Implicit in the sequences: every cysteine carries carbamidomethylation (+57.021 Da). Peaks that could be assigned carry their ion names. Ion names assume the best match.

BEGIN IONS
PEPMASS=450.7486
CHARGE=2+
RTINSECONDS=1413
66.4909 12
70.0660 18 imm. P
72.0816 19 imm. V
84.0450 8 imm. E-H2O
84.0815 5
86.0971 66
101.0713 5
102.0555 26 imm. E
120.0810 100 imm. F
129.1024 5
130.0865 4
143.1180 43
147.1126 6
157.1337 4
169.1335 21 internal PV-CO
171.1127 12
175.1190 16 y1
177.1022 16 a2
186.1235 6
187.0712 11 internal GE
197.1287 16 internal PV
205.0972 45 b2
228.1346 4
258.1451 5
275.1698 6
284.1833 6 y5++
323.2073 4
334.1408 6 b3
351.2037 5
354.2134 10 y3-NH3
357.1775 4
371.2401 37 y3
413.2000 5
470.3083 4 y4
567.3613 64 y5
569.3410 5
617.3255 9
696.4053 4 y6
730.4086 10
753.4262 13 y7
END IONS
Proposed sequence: FGEPVPVR [high]
Modifications: none; Calculated monoisotopic mass: 899.4865 Da; Explained intensity: 66%; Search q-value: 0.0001; Source protein: non-specific serine/threonine protein kinase (MXAN_4373, Q1D477); Position in protein: 519-526; Taxon: Myxococcus xanthus; Order not shown by the fragments: P6-V7

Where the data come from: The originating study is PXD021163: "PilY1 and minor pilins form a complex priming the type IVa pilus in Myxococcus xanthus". Species sampled: Myxococcus xanthus DK 1622. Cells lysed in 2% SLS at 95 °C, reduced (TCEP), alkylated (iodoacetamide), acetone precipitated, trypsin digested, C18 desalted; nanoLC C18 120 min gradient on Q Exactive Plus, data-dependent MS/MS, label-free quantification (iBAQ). The sample: strain: DK1622 derivative. The digest was prepared with trypsin.